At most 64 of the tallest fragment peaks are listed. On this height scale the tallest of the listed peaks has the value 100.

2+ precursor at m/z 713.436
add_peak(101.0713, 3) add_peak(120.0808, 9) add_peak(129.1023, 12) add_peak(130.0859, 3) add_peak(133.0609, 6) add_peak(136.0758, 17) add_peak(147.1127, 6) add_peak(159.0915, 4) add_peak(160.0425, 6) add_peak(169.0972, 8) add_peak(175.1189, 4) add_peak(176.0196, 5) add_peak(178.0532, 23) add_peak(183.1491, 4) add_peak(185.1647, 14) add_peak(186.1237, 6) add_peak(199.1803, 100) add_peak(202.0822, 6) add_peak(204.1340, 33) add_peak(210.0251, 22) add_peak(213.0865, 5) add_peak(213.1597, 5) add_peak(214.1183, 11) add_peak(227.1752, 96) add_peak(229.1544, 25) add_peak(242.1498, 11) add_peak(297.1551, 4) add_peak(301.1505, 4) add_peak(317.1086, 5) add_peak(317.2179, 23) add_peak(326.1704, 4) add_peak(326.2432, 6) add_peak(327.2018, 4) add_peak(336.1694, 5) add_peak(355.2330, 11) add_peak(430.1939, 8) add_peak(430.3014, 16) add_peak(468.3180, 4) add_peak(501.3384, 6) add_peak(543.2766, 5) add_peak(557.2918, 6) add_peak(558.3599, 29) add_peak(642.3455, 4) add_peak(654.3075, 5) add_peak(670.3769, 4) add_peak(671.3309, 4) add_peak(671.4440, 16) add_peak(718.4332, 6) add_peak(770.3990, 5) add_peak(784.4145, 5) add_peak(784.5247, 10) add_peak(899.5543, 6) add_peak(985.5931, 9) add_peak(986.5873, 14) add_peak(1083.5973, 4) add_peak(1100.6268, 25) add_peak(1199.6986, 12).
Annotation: 147.1127 y1, 204.1340 y2, 317.2179 y3, 430.3014 y4, 501.3384 y5, 558.3599 y6, 671.4440 y7, 784.5247 y8, 899.5543 y9, 986.5873 y10, 1100.6268 y11, 1199.6986 y12, 227.1752 b2, 326.2432 b3, 642.3455 b6, 129.1023 y1-18, 130.0859 y1-17, 186.1237 y2-18, 1083.5973 y11-17, 199.1803 a2, 185.1647 int LV-28, 202.0822 int NS, 213.1597 int LV, 214.1183 int VN, 242.1498 int IGA, 301.1505 int VNS, 317.1086 int NSD, 327.2018 int LVN, 355.2330 int LIGA, 430.1939 int NSDL
Call: ILVNSDLIGAIIGK
Est. probability: 99%
Formula: C65H116N16O19; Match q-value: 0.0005; Observed mass: 1424.857 Da; Stretches of unproven order: none

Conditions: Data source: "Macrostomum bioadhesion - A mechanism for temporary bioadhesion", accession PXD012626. The analysed material came from Macrostomum lignano. Conditions of this sample: strain: DV1; material: adhesive footprints. Digestion of the proteins employed trypsin. MS instrument: Q Exactive | fragmentation: HCD.